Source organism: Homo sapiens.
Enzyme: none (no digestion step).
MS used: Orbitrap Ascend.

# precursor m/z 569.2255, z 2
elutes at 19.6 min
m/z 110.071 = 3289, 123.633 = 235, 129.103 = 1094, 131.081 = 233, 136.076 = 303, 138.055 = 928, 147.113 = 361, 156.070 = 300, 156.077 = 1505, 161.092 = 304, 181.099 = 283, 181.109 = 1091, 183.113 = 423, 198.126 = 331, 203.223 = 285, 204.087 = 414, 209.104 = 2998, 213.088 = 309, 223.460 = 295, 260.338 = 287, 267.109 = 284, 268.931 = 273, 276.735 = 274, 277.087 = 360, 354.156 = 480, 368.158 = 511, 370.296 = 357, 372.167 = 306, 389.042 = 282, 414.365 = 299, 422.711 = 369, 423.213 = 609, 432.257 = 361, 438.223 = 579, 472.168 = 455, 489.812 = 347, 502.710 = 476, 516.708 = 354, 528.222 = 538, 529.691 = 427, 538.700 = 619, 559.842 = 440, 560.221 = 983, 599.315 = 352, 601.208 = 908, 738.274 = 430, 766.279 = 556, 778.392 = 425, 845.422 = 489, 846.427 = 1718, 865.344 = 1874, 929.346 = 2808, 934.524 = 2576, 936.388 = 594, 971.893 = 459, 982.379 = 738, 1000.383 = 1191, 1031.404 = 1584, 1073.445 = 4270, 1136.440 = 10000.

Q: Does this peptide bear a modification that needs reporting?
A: Yes. Modification entry: oxidation on M7.

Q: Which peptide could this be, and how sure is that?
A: HAYGNYM(+15.99)EH [0.99]

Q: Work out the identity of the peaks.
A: imm H = 110.071; b2 = 209.104; y7 = 929.346; y7-64 = 865.344; y1 = 156.077; y8 = 1000.383; a2 = 181.109; precursor-18^2+ = 560.221; b8 = 982.379; y8-64 = 936.388; y6 = 766.279; y3-64 = 368.158; b3-18 = 354.156; b3 = 372.167; imm Y = 136.076; y2-18 = 267.109

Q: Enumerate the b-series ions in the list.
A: b2, b3 and b8.

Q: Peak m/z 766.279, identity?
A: m/z 766.279: y6, the last 6 residues (GNYMEH), charge 1+.